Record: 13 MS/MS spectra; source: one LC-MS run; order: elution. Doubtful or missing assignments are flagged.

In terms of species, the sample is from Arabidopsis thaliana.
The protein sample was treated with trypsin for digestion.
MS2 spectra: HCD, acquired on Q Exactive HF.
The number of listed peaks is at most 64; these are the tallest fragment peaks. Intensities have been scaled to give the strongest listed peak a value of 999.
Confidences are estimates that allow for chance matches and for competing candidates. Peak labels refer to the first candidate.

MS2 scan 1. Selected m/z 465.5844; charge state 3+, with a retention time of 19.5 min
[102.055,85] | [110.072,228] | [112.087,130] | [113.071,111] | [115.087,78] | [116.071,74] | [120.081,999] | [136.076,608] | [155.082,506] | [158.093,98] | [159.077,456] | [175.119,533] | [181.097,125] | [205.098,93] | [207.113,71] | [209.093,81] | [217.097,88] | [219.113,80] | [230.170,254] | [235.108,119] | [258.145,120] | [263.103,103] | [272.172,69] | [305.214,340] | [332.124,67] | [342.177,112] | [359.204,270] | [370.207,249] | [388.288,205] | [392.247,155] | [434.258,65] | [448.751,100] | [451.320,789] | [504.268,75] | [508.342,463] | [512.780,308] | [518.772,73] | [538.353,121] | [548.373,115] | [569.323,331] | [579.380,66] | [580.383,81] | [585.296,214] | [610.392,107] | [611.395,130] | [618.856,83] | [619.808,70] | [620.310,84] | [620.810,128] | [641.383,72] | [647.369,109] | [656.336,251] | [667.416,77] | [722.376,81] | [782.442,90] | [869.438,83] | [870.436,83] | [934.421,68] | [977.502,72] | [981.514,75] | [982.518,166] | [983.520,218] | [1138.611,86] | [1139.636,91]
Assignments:
| m/z | ion |
|---|---|
| 175.119 | y1 +R |
| 359.204 | y3 +PS |
| 585.296 | y5 +PE |
| 656.336 | y6 +A |
| 934.421 | y8 +YD |
| 370.207 | b3^2 +[+304.2071]-RYD |
| 518.772 | b6^2 +APE |
| 158.093 | y1-17 |
| 342.177 | y3-17 |
| 722.376 | b3-17 |
| 102.055 | immonium E |
| 112.087 | immonium R-17 |
| 136.076 | immonium Y |
| 305.214 | whole tag |
Call: [+304.2071]-RYDAPEPSR, probability 80%

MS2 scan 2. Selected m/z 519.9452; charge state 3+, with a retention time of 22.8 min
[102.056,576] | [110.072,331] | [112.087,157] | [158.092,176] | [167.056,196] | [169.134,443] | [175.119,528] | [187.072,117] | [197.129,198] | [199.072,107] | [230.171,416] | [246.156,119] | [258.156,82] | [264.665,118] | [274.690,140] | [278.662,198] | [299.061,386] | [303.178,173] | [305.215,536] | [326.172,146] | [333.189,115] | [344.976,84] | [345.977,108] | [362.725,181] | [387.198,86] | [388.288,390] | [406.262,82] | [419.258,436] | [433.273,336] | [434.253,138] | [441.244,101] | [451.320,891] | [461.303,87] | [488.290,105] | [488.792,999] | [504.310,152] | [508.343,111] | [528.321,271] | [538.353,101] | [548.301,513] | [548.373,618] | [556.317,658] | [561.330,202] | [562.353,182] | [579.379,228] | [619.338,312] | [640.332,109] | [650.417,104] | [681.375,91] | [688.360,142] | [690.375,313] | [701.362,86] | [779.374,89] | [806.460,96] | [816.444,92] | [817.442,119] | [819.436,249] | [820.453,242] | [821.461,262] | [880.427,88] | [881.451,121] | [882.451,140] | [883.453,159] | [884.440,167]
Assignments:
| m/z | ion |
|---|---|
| 451.320 | y1 +K[+304.2071] |
| 579.379 | y2 +Q |
| 650.417 | y3 +A |
| 433.273 | b1 +[+304.2071]-Q |
| 548.301 | b2 +D |
| 619.338 | b3 +A |
| 779.374 | b4 +C[+57.0215] |
| 562.353 | y2-17 |
| 102.056 | immonium E |
| 305.215 | whole tag |
Call: [+304.2071]-QDAC[+57.0215]EAQK[+304.2071], probability 95%

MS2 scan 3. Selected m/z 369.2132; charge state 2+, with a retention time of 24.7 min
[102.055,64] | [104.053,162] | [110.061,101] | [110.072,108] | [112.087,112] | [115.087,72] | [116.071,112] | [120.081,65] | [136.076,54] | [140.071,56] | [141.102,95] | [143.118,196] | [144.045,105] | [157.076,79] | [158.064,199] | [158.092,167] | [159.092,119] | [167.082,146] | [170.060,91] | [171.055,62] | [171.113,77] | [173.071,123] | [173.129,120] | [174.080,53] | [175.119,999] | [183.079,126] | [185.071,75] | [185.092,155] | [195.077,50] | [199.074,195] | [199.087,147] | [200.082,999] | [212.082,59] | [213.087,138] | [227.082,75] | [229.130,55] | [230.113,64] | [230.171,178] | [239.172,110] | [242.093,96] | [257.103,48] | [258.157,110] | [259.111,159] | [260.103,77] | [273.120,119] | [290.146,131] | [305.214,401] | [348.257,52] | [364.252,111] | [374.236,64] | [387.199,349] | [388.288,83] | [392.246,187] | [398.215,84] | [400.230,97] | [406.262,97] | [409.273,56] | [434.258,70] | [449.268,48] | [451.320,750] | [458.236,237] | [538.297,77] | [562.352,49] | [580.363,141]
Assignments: no ion series assigned
Call: unassigned

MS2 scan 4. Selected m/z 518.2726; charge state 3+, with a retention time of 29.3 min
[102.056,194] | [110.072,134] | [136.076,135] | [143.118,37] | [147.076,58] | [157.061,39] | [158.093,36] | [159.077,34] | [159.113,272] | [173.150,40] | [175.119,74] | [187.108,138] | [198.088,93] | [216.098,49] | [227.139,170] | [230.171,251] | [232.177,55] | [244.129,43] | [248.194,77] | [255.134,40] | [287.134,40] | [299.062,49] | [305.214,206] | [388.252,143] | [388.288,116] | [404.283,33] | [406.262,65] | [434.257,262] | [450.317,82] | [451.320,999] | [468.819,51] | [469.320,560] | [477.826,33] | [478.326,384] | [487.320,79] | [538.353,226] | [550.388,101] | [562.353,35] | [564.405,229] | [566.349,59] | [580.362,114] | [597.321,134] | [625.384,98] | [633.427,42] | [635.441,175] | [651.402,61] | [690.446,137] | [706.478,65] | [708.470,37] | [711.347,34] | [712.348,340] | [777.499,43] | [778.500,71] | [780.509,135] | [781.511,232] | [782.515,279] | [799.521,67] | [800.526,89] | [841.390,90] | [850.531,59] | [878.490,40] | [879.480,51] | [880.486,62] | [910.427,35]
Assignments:
| m/z | ion |
|---|---|
| 451.320 | y1 +K[+304.2071] |
| 538.353 | y2 +S |
| 625.384 | y3 +S |
| 434.257 | b1 +[+304.2071]-E |
| 597.321 | b2 +Y |
| 712.348 | b3 +D |
| 841.390 | b4 +E |
| 406.262 | a1 |
| 102.056 | immonium E |
| 136.076 | immonium Y |
| 305.214 | whole tag |
Call: [+304.2071]-EYDESSSK[+304.2071], probability 95%

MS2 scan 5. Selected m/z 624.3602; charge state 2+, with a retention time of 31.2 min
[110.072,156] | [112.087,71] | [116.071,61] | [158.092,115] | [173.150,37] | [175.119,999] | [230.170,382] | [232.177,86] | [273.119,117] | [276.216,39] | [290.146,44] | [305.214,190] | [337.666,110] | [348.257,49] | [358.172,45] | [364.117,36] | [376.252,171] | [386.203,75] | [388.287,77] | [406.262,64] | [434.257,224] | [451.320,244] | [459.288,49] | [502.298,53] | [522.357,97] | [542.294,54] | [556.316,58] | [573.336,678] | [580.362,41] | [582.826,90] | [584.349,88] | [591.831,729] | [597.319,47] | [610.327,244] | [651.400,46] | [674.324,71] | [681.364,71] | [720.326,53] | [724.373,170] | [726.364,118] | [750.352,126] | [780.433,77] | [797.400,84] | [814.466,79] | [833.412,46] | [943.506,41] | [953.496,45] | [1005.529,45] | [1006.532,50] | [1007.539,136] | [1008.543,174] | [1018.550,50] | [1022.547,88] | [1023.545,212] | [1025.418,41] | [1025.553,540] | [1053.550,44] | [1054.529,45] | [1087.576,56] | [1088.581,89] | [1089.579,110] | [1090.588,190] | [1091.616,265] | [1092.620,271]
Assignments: no ion series assigned
Call: no reliable match

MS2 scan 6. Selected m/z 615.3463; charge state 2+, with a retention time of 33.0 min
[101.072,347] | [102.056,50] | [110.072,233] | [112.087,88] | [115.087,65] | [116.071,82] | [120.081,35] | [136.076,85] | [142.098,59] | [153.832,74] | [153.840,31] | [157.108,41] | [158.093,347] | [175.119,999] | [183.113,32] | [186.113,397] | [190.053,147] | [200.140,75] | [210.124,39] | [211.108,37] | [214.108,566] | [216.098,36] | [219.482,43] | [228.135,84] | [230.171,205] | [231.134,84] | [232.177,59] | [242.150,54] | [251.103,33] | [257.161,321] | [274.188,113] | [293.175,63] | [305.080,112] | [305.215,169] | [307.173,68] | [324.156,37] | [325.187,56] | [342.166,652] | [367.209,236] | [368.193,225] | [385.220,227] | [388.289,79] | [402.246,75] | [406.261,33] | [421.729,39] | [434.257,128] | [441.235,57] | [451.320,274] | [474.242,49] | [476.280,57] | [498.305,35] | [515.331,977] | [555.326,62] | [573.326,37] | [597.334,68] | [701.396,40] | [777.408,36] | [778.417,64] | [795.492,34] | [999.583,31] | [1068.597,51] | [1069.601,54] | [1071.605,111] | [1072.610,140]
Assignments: no ion series assigned
Call: no peptide assigned

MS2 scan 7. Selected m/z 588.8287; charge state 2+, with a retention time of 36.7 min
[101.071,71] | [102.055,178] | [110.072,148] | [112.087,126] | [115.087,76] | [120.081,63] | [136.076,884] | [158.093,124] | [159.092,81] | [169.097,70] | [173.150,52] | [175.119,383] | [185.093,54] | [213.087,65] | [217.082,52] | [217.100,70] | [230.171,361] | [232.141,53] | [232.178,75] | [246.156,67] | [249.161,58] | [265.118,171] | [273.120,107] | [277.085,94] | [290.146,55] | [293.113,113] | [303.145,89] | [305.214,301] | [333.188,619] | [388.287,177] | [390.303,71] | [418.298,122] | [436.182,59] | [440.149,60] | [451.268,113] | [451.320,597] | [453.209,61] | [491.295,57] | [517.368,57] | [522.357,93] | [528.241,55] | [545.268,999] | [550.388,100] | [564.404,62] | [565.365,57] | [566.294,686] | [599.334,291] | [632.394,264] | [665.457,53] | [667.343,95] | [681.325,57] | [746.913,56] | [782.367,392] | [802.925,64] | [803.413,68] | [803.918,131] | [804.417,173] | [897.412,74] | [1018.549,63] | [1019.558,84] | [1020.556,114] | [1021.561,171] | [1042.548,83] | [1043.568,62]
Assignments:
| m/z | ion |
|---|---|
| 175.119 | y1 +R |
| 232.141 | y2 +G |
| 333.188 | y3 +T |
| 545.268 | y5 +PD |
| 418.298 | b1 +[+304.2071]-I |
| 517.368 | b2 +V |
| 632.394 | b3 +D |
| 158.093 | y1-17 |
| 528.241 | y5-17 |
| 390.303 | a1 |
| 112.087 | immonium R-17 |
| 305.214 | whole tag |
Call: [+304.2071]-IVDPDTGR, probability 85%

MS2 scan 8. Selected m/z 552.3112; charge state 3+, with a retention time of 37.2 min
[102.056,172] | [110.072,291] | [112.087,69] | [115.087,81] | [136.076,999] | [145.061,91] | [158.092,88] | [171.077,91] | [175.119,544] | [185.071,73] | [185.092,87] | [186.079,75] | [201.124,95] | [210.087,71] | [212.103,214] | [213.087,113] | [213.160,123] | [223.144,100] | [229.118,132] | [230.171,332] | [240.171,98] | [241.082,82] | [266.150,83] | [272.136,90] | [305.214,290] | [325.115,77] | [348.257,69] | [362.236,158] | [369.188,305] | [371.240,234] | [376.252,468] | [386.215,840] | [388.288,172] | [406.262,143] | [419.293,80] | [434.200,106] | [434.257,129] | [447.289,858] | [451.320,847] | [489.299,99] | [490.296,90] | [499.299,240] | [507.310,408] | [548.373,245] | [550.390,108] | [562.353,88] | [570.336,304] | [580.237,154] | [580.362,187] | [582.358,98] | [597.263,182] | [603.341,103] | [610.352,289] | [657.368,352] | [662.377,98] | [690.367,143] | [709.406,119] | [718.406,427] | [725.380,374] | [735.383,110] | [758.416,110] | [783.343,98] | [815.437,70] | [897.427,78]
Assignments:
| m/z | ion |
|---|---|
| 451.320 | y1 +K[+304.2071] |
| 580.362 | y2 +E |
| 709.406 | y3 +E |
| 406.262 | b1 +[+304.2071]-T |
| 507.310 | b2 +T |
| 718.406 | b4 +PN |
| 562.353 | y2-18 |
| 489.299 | b2-18 |
| 102.056 | immonium E |
| 305.214 | whole tag |
Call: [+304.2071]-TTPNVEEEK[+304.2071], probability 90%

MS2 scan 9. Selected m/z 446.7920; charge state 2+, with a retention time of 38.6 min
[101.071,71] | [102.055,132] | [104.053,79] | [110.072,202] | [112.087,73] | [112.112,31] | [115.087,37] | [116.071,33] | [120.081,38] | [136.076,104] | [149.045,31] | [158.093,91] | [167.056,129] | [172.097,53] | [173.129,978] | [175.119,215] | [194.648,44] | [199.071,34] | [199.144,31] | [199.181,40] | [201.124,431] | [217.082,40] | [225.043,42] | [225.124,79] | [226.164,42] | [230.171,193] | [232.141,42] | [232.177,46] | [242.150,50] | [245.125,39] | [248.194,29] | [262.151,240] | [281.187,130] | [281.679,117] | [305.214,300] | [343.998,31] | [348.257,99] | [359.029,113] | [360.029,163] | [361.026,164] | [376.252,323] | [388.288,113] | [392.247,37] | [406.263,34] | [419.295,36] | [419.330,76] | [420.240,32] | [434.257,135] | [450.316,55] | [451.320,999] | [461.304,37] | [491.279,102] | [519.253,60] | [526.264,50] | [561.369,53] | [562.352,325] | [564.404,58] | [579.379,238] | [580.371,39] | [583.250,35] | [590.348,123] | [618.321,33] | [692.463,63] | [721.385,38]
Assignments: no ion series assigned
Call: no confident match

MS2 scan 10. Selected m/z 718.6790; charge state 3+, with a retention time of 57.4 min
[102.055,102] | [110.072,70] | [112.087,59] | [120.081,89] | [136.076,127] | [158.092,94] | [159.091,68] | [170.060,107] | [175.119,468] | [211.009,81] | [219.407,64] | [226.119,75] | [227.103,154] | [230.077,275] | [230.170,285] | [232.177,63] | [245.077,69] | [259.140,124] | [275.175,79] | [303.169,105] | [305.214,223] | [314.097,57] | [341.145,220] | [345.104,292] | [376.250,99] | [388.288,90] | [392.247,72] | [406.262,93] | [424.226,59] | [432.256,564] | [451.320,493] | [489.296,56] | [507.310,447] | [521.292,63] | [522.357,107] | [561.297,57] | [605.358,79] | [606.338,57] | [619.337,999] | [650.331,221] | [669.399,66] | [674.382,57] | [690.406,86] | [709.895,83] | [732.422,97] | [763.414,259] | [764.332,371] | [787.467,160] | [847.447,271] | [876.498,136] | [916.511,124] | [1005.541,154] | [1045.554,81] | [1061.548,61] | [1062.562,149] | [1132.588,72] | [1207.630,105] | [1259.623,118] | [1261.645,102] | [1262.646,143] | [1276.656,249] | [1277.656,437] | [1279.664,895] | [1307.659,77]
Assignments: no ion series assigned
Call: unassigned
A peptide near this m/z would explain some peaks: [+304.2071]-SEEILEGVTR, 2+, precursor 718.90. Ions: y1 175.119, y4 432.256, b2 521.292, y5 561.297, b3 650.331, y6 674.382, b4 763.414, y7 787.467, b5 876.498, y8 916.511, b6 1005.541, y9 1045.554, b7 1062.562

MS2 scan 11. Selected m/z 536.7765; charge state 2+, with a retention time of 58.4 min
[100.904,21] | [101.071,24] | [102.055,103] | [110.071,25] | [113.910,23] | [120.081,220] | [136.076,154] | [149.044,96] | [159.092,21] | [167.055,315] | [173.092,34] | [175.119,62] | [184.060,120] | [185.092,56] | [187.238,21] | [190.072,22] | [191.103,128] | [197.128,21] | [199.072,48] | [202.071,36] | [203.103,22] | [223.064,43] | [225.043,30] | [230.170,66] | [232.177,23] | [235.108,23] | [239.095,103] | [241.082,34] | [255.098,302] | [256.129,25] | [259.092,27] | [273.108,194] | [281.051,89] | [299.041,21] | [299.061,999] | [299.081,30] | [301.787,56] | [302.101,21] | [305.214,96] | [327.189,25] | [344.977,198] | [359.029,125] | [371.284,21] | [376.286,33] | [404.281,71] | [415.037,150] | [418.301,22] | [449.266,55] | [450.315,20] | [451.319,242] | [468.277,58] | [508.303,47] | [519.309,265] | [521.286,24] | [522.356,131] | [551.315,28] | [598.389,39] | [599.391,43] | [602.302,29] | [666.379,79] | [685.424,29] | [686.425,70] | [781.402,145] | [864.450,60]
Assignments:
| m/z | ion |
|---|---|
| 191.103 | y2 +TA |
| 404.281 | b1 +[+304.2071]-V |
| 519.309 | b2 +D |
| 666.379 | b3 +F |
| 781.402 | b4 +D |
| 173.092 | y2-18 |
| 864.450 | b5-18 |
| 376.286 | a1 |
| 120.081 | immonium F |
| 305.214 | whole tag |
Call: [+304.2071]-VDFDTTA, probability 70%

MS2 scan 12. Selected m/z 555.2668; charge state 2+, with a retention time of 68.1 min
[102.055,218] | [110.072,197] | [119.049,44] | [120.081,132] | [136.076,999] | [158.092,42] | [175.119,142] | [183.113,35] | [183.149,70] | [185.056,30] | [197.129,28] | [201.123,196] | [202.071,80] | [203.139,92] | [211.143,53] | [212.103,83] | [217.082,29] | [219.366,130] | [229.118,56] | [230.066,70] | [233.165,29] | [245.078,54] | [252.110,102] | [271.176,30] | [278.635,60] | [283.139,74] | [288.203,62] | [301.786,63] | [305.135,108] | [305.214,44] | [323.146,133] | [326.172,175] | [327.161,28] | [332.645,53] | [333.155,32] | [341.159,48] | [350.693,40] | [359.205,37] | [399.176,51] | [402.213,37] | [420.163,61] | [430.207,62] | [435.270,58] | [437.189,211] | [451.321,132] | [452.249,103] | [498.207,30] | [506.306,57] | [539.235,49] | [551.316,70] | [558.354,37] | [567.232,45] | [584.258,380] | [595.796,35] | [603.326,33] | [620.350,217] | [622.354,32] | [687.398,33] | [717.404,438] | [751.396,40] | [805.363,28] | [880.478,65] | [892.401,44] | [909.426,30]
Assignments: no ion series assigned
Call: no peptide assigned

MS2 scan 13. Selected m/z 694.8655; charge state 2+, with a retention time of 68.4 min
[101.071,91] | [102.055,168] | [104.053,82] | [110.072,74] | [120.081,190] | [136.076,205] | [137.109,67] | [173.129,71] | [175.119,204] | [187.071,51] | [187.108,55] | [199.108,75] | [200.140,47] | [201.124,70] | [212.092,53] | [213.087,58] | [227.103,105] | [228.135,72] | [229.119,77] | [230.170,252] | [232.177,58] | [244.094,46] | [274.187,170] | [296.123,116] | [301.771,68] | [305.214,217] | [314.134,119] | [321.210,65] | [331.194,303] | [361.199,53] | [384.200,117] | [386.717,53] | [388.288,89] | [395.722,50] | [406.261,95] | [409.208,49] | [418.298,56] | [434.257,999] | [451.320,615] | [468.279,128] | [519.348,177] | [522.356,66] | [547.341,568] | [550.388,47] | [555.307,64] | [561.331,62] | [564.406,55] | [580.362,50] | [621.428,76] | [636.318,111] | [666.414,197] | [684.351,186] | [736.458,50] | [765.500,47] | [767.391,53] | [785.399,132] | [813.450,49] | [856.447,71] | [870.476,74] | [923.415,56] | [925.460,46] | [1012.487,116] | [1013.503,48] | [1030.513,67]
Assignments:
| m/z | ion |
|---|---|
| 468.279 | b1 +[+304.2071]-Y |
| 555.307 | b2 +S |
| 684.351 | b3 +E |
| 785.399 | b4 +T |
| 856.447 | b5 +A |
| 1030.513 | b7 +SS |
| 228.135 | y2-18 |
| 229.119 | y2-17 |
| 767.391 | b4-18 |
| 925.460 | b6-18 |
| 1012.487 | b7-18 |
| 102.055 | immonium E |
| 136.076 | immonium Y |
| 305.214 | whole tag |
Call: [+304.2071]-YSETASSLNL, probability 80%